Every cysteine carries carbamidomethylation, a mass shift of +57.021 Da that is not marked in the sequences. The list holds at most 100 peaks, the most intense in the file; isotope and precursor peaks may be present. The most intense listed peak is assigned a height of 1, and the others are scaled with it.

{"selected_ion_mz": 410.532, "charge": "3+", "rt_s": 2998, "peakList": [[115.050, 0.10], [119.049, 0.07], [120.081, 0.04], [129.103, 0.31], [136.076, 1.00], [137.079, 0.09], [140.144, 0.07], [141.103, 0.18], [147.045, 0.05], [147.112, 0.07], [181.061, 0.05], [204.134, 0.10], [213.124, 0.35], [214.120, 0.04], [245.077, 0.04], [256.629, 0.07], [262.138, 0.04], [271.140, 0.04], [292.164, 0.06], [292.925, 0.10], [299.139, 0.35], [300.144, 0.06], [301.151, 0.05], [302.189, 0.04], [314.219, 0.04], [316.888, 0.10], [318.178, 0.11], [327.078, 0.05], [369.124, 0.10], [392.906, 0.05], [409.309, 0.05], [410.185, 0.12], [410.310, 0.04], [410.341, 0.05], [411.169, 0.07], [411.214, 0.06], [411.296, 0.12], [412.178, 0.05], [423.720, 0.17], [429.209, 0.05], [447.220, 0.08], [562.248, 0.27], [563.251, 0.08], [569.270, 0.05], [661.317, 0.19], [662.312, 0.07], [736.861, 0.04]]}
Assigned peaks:
147.112: y1 +K
204.134: y2 +G
318.178: y3 +N
447.220: y4 +E
562.248: y5 +D
661.317: y6 +V
569.270: b3 +YYK[GG]
129.103: y1-H2O
429.209: y4-H2O
299.139: a2
245.077: internal-DE
136.076: imm(Y)
137.079: imm(Y) isotope
300.144: a2 isotope
563.251: y5 isotope
Plausible peptides:
- YYK[GG]VDENGK (prob. 99%)
Chemical formula: C54H80N14O19 | Theoretical neutral mass: 1228.5724 Da | Explained intensity: 53% | Bonds covered: 6 of 8 | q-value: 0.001 | From protein: Ubiquitin-ribosomal protein eS31 fusion protein (RPS27A, P62979) | Protein positions: 105-113 | Neutral mass: 1228.574 Da

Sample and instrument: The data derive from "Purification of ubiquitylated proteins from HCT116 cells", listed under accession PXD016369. Sample organism: Homo sapiens. Sample conditions: strain: HCT116; material: cells; health: colon carcinoma; treatment: untreated; dose: 0 M; time: 0 min; extract: di-Gly peptide enrichment of TUBE-captured ubiquitylated proteins. The digesting enzyme was trypsin. Instrument for these spectra: Q Exactive.